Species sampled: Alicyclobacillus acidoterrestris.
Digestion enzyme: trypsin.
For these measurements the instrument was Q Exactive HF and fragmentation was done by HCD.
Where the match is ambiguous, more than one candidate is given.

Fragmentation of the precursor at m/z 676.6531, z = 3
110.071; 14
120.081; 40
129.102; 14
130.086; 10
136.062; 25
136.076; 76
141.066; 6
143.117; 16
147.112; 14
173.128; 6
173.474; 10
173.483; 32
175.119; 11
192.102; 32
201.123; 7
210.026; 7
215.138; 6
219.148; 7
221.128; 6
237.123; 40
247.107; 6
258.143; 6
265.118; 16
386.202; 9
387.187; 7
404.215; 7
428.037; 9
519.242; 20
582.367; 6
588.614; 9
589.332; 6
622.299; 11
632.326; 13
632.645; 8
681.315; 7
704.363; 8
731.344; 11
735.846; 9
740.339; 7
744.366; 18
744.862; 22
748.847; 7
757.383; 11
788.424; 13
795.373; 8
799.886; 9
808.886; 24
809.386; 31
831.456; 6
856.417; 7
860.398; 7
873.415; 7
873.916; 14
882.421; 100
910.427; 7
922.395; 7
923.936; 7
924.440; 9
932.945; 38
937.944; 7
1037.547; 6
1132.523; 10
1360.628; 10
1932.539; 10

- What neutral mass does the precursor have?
  A neutral mass of 2026.937 Da follows from (m/z − 1.00728) × 3.

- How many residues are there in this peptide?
  A total of 16 residues.

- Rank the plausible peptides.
  YTFETSRWTSHLDQEK, 99%

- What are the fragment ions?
  147.112 (y_1) | 404.215 (y_3) | 519.242 (y_4) | 632.326 (y_5) | 856.417 (y_7) | 744.366 (y_12++) | 808.886 (y_13++) | 882.421 (y_14++) | 588.614 (y_14+++) | 932.945 (y_15++) | 622.299 (y_15+++) | 265.118 (b_2) | 129.102 (y_1-H2O) | 130.086 (y_1-NH3) | 258.143 (y_2-H2O) | 386.202 (y_3-H2O) | 387.187 (y_3-NH3) | 735.846 (y_12-NH3++) | 799.886 (y_13-H2O++) | 873.415 (y_14-H2O++) | 873.916 (y_14-NH3++) | 923.936 (y_15-H2O++) | 924.440 (y_15-NH3++) | 247.107 (b_2-H2O) | 237.123 (a_2) | 110.071 (imm(H)) | 120.081 (imm(F)) | 136.076 (imm(Y)) | 744.862 (y_12++ iso1) | 809.386 (y_13++ iso1)